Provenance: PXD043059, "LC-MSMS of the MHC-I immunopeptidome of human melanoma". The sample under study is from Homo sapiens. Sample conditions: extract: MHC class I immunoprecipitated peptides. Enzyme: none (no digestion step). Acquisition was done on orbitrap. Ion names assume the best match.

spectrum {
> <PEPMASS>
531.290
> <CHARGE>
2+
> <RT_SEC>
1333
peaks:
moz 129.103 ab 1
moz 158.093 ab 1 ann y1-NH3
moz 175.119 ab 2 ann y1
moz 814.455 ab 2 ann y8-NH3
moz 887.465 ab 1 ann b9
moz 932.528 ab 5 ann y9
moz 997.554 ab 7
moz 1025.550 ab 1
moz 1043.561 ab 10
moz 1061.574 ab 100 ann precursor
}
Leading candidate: ETSSGRVLGR
Confidence: 0.60
Close rivals: other (0.40)
Neutral mass: 1060.565 Da